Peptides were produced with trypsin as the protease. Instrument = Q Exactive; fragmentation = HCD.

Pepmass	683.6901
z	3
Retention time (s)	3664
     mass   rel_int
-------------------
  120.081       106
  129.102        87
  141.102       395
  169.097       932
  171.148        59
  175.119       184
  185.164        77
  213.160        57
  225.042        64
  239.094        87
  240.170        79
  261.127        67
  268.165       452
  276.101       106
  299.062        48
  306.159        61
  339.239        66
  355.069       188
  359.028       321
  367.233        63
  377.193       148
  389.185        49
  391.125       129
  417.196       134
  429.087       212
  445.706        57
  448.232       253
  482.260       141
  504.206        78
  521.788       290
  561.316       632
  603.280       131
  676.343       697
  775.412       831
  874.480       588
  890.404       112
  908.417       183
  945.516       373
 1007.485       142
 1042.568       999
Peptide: VLM[Oxidation]QDFTGVPAVVDLAAMR
How sure: 99%
Competing matches: none in contention
Molecular formula: C90H149N23O27S2; Error: +2.4 ppm; Explained intensity: 85%; Cleavages seen: 13 of 18; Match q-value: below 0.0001; Order taken from the database: V1-L2, M3-D5, F6-G8
Labelled peaks: Imm-F (120.081), int(PA-CO) (141.102), int(PA) (169.097), y1+ (175.119), a2+ (185.164), b2+ (213.160), int(LM[Oxidation]) (261.127), int(VPA) (268.165), int(M[Oxidation]Q) (276.101), y2+ (306.159), int(VPAV) (367.233), y3+ (377.193), int(LM[Oxidation]Q) (389.185), int(M[Oxidation]QD) (391.125), y4+ (448.232), int(PAVVD) (482.260), y10++ (521.788), y5+ (561.316), b5+ (603.280), y6+ (676.343), y7+ (775.412), y8+ (874.480), b8-H2O+ (890.404), b8+ (908.417), y9+ (945.516), b9+ (1007.485), y10+ (1042.568)